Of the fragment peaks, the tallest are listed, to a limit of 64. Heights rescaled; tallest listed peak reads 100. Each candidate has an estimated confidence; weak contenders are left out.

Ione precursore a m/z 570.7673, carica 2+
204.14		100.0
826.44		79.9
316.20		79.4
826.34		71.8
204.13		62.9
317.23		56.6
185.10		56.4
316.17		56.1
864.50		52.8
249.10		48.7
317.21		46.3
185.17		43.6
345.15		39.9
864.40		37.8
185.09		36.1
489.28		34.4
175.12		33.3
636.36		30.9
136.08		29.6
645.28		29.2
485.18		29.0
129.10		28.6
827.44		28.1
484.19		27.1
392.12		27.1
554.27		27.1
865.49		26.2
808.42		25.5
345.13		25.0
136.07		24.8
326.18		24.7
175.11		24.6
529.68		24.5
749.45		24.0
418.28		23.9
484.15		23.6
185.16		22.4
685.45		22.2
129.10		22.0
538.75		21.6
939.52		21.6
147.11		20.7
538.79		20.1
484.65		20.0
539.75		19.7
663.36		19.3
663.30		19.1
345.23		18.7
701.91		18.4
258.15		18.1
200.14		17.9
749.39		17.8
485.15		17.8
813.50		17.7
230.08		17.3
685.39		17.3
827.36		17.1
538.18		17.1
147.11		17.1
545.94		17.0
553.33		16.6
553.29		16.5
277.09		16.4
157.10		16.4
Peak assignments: 147.11: y1, 204.14: y2, 317.23: y3, 418.28: y4, 489.28: y5, 636.36: y6, 749.45: y7, 864.50: y8, 277.09: b2, 392.12: b3, 129.10: y1-H2O, 249.10: a2, 865.49: y8 isotope
Proposed peptides:
* M(ox)EDIM(ox)ATLGK - confident, 99%
Mods: oxidation on M1 and oxidation on M5 | Molecular formula: C46H81N11O18S2 | Precursor mass error: -0.2 ppm | Intensity explained: 25% | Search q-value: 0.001 | Neutral mass: 1139.520 Da | Residues the ladder does not order: M1-E2

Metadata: Proteolytic enzyme: trypsin. Which instrument? Orbitrap Fusion Lumos. Low-resolution MS/MS; allow 0.5 m/z on fragment masses.